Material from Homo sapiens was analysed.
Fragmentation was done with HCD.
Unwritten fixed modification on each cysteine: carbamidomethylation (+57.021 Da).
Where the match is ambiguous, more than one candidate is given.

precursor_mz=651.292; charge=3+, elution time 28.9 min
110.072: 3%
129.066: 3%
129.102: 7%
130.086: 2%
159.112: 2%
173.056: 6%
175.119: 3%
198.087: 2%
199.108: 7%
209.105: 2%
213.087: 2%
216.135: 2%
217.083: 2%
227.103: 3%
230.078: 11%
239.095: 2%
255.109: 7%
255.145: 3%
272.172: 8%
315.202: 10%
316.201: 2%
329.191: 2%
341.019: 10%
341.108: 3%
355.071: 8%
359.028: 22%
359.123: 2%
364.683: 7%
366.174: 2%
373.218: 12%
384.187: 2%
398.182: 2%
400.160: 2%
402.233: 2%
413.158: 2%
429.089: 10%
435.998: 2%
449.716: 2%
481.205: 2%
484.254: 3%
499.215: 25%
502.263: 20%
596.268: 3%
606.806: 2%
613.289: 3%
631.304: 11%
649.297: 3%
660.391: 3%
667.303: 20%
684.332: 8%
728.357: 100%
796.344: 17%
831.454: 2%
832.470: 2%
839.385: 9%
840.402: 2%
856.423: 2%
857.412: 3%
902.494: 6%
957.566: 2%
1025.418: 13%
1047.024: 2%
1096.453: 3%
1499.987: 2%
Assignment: (-17.03)-QGSKDPAEGDGAQPEETPR
Confidence: firm, 99%
Modifications: cyclisation to pyroglutamate on the N-terminus
Formula: C79H122N24O34
Theoretical neutral mass: 1950.8555 Da
Share of listed intensity explained: 68%
Bond coverage: 13 of 18
From protein: Neutral alpha-glucosidase AB (GANAB, Q14697)
Position in protein: 188-206
Species: Homo sapiens
Precursor neutral mass: 1950.854 Da
What each peak is: y6 at 728.357, b5 at 499.215, b7 at 667.303, y4 at 502.263, b8 at 796.344, b11 at 1025.418, y3 at 373.218, y5 at 631.304, internal-GDG at 230.078, y7-NH3 at 839.385, y2 at 272.172, internal-TP at 199.108, y6++ at 364.683, internal-GD at 173.056, internal-GA at 129.066, y1 at 175.119, y2-NH3 at 255.145, b7-H2O at 649.297, y4-H2O at 484.254, internal-PE at 227.103, b12 at 1096.453, b6 at 596.268, y5-H2O at 613.289, b5-H2O at 481.205, y7 at 856.423, b4-H2O at 366.174, b4 at 384.187, internal-DP at 213.087, internal-SK at 216.135